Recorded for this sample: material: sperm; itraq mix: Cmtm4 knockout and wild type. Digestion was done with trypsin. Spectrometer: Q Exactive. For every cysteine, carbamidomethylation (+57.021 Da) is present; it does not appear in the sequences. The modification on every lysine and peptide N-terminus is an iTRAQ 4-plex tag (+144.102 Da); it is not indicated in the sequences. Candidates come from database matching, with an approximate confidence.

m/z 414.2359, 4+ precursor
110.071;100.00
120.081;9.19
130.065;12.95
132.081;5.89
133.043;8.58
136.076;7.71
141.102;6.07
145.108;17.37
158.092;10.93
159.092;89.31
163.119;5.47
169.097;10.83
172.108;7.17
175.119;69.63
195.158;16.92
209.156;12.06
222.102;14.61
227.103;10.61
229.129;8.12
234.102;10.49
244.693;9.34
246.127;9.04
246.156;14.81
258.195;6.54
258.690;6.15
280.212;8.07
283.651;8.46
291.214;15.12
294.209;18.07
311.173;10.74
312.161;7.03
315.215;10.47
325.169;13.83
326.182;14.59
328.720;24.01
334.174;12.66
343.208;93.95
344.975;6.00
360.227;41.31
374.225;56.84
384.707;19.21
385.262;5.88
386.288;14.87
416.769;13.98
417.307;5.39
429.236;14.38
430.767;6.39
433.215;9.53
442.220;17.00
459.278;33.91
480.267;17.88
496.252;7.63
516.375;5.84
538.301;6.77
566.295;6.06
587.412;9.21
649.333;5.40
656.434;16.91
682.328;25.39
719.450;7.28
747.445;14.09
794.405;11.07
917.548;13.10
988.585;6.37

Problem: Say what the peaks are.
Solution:
mz,ion
175.119,y1
246.156,y2
343.208,y3
172.108,y3++
480.267,y4
794.405,y7
417.307,b1
209.156,b1++
516.375,b2
258.690,b2++
587.412,b3
294.209,b3++
747.445,b4
374.225,b4++
430.767,b5++
917.548,b6
459.278,b6++
988.585,b7
158.092,y1-NH3
229.129,y2-NH3
326.182,y3-NH3
719.450,a4
141.102,int(PA-CO)
169.097,int(PA)
110.071,immonium H
133.043,immonium C(cam)
159.092,immonium W
145.108,cleaved tag

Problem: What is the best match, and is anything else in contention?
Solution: KVACIGAWHPAR, 99%

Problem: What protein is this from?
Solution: Large ribosomal subunit protein uL3-like (Rpl3l, E9PWZ3), residues 250 to 261; the same sequence is also encoded elsewhere (other genes: 1).

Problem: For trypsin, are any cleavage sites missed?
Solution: Yes, 1: after K1.